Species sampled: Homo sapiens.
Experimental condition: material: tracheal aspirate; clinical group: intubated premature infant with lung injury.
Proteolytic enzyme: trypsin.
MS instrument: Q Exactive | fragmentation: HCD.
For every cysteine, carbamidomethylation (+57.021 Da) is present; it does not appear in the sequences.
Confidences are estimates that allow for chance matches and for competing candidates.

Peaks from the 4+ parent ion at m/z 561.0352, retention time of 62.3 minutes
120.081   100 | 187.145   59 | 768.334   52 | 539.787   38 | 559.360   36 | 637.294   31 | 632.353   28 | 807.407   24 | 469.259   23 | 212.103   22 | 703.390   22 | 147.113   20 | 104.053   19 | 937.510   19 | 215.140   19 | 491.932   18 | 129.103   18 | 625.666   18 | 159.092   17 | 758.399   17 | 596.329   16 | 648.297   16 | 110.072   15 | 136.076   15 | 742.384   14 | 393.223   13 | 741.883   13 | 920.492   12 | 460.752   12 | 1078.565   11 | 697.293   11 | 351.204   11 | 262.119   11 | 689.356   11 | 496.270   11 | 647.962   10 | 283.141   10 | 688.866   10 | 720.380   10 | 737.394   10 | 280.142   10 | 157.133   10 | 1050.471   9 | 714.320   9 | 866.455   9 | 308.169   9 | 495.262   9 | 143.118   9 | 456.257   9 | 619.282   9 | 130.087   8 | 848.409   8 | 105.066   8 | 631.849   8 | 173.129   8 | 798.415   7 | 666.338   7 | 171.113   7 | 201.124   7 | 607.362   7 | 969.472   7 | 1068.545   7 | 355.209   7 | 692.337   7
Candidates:
1) VAHVDDMPNALSALSDLHAHK (prob. 99%)
Modifications: none
Error: +4.9 ppm
Share of listed intensity explained: 39%
Bond coverage: 14 of 20
Protein: Hemoglobin subunit alpha (HBA1, P69905)
Organism: Homo sapiens
Termini: one end was not made by the enzyme
Fragment assignments:
Imm-M: 104.053
Imm-H: 110.072
y1-18: 129.103
y1-17: 130.087
a2: 143.118
y1: 147.113
b2: 171.113
internal PNA: 283.141
b3: 308.169
y3: 355.209
y8^2+: 460.752
y14^3+: 491.932
y9^2+: 496.270
y10^2+: 539.787
y11^2+: 596.329
b6-18: 619.282
y12^2+: 631.849
b6: 637.294
y13^2+: 688.866
y6: 720.380
y14^2+: 737.394
b7: 768.334
y7: 807.407
y8: 920.492
b10: 1050.471
y10: 1078.565